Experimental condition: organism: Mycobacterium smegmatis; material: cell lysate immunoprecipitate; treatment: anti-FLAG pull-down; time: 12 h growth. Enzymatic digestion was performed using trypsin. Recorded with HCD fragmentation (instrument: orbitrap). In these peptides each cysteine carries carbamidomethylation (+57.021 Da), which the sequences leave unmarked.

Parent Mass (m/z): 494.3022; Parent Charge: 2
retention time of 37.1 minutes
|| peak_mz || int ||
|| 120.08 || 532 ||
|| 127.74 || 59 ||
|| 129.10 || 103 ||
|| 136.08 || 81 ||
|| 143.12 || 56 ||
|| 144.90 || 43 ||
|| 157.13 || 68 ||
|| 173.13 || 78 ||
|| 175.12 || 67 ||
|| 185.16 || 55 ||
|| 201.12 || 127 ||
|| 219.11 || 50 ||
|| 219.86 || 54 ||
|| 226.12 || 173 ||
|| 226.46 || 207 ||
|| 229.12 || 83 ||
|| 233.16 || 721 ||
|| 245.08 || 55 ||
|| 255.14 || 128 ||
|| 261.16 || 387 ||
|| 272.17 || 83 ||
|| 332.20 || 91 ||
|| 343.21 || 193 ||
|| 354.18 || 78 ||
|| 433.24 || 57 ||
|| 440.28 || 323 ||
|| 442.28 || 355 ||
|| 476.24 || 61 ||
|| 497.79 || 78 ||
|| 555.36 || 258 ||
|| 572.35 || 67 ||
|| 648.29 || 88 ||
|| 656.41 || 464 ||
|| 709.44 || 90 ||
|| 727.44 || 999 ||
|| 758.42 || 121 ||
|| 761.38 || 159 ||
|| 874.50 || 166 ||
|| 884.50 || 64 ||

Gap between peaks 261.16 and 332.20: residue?
Delta = 71.04; match: alanine (A) (residue mass 71.04).

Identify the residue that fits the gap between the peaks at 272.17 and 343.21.
The peaks are 71.04 apart, matching alanine (A) with residue mass 71.04.

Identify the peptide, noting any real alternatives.
LFATLVAPR (secure)

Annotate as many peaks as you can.
immonium F (120.08), y1 (175.12), FA internal (219.11), a2 (233.16), y2-NH3 (255.14), b2 (261.16), y2 (272.17), b3 (332.20), y3 (343.21), y4 (442.28), y5 (555.36), y6 (656.41), y7-H2O (709.44), y7 (727.44)